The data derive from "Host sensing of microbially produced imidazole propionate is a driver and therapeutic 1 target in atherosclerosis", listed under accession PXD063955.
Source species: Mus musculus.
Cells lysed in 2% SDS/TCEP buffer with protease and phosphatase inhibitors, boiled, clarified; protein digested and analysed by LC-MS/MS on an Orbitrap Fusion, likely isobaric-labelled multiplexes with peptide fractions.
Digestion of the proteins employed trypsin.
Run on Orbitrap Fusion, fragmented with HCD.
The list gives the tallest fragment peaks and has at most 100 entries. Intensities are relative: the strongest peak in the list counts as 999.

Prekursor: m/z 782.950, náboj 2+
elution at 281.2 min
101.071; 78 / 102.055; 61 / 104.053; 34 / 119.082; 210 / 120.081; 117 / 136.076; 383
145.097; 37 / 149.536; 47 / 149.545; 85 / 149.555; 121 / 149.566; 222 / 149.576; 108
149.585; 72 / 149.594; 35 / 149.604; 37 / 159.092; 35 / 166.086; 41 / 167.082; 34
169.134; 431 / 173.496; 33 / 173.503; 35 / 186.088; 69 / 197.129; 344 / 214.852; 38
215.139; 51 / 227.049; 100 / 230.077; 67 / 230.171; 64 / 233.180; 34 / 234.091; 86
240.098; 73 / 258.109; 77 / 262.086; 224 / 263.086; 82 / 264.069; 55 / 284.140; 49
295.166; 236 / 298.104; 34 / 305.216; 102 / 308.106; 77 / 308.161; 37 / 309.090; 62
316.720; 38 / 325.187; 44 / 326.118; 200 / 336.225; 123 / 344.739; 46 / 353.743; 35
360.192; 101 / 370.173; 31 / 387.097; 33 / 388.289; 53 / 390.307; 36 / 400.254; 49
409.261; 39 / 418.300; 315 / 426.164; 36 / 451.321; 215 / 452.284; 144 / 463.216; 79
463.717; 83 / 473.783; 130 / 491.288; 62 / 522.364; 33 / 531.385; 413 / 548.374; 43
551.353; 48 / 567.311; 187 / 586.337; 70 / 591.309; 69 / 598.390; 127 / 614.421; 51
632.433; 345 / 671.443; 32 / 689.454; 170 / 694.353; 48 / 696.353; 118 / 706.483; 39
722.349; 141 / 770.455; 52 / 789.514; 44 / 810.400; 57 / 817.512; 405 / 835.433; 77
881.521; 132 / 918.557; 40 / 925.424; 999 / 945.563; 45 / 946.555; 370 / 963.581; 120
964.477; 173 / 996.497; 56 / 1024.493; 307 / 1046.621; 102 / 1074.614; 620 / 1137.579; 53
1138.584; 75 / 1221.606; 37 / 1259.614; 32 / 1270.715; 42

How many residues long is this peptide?
11 amino acid residues.

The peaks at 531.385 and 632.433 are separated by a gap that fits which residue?
The separation is 101.048, consistent with threonine (T) at residue mass 101.048.

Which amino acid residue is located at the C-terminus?
L/I (leucine or isoleucine).

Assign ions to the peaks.
mz,ion
295.166,y2 +YL
491.288,y4 +PV
418.300,b1 +[TMTpro]-L
531.385,b2 +L
632.433,b3 +T
689.454,b4 +G
817.512,b5 +Q
946.555,b6 +E
1074.614,b7 +Q
614.421,b3-H2O
671.443,b4-H2O
390.307,a1
789.514,a5
918.557,a6
1046.621,a7
325.187,int(QPV)
360.192,int(PVY)
101.071,Q immonium
102.055,E immonium
136.076,Y immonium
305.216,tag ion

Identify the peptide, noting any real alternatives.
[TMTpro]-LLTGQEQPVYL
Estimated probability: 0.99

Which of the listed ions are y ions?
y2 and y4.

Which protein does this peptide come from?
Amyloid-beta A4 precursor protein-binding family A member 3 (Apba3, O88888), residues 561 to 571.

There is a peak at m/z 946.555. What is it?
Ion b6 is the peak at m/z 946.555: the first 6 residues (LLTGQE), charge 1+.

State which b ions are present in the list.
b1, b2, b3, b4, b5, b6 and b7.